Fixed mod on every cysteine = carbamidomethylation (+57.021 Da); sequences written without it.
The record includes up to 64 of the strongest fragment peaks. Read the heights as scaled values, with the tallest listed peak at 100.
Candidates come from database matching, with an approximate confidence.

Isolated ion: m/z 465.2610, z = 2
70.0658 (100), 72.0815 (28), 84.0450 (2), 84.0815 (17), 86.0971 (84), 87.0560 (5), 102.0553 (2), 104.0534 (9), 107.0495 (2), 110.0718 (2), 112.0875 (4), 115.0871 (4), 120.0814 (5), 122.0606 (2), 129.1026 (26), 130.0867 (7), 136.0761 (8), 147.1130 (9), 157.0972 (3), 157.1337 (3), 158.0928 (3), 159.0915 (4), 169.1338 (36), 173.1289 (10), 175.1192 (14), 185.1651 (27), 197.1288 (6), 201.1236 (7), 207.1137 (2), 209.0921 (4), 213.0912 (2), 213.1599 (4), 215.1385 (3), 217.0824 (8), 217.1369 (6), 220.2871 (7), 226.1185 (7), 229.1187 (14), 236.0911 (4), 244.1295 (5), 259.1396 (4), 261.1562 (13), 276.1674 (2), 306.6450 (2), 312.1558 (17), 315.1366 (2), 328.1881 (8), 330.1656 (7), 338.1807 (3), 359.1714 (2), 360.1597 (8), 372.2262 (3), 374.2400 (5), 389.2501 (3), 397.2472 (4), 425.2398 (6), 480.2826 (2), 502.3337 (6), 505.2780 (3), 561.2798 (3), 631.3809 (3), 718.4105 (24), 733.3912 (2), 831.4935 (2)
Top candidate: PVDLMLNK
Estimated confidence: 0.85
Molecular formula: C41H72N10O12S
Theoretical neutral mass: 928.5052 Da
Share of listed intensity explained: 67%
Bonds covered: 6 of 7
Source protein: Carbamoyl phosphate synthase arginine-specific large chain (CPA2, P03965)
Position in protein: 898-905
Precursor neutral mass: 928.507 Da
Order not fixed by the main ion series: P1-V2
Peak identities:
70.0658 → P immonium
72.0815 → V immonium
84.0815 → K-NH3 immonium
86.0971 → L/I immonium
87.0560 → N immonium
104.0534 → M immonium
129.1026 → y1-H2O
130.0867 → y1-NH3
147.1130 → y1
169.1338 → a2
197.1288 → b2
201.1236 → int DL-CO
229.1187 → int DL
244.1295 → y2-NH3
261.1562 → y2
312.1558 → b3
328.1881 → int VDL
360.1597 → int DLM
374.2400 → y3
397.2472 → a4
425.2398 → b4
505.2780 → y4
733.3912 → y6

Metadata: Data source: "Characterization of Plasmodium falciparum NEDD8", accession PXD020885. In terms of species, the sample is from Saccharomyces cerevisiae. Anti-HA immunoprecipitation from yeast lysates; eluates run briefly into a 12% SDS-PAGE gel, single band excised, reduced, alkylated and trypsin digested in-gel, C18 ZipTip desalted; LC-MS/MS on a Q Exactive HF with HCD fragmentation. The digesting enzyme was trypsin. Run on Q Exactive HF, fragmented with HCD.